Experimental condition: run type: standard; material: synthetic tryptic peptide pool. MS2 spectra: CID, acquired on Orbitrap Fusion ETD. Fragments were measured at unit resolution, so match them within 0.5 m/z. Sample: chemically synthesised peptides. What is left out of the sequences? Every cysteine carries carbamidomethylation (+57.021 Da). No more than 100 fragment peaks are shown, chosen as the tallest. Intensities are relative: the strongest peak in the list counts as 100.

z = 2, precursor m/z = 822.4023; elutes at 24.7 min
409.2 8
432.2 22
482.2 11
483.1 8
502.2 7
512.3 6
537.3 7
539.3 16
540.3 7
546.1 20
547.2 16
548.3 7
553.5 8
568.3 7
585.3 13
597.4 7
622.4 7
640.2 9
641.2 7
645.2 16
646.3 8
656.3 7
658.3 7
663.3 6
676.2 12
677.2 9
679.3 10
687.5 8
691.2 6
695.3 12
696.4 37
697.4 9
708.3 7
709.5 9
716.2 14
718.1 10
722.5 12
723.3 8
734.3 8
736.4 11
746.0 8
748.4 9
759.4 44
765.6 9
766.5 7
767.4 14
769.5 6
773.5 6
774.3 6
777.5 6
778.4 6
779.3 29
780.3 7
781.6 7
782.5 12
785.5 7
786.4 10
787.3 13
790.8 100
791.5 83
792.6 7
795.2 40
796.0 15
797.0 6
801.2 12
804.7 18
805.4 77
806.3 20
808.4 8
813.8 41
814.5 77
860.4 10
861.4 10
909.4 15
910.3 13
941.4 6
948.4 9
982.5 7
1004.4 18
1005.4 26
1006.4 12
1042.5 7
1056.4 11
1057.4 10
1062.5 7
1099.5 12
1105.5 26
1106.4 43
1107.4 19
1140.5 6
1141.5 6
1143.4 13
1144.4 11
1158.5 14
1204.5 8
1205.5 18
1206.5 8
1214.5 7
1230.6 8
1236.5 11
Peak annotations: y3 +M(ox)SR 409.2 | y4 +H 546.1 | y5 +V 645.2 | y6 +Q 773.5 | y7 +S 860.4 | y9 +GS 1004.4 | y10 +T 1105.5 | y11 +V 1204.5 | b5 539.3 | b6 +T 640.2 | b6-H2O 622.4 | b7-H2O 679.3 | b10-NH3 982.5 | prec-H2O^2 813.8 | b5+i 540.3 | y5+i 646.3
Putative peptide: GPVWVTGSSQVHM(ox)SR (highly likely, 90%)
PTMs: oxidation on M13; Molecular formula: C70H110N22O22S; Calculated monoisotopic mass: 1642.7886 Da; Precursor mass error: +0.9 ppm; Intensity explained: 14%; Bond coverage: 8 of 14; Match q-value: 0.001; Observed mass: 1642.790 Da; Termini: one end was not made by the enzyme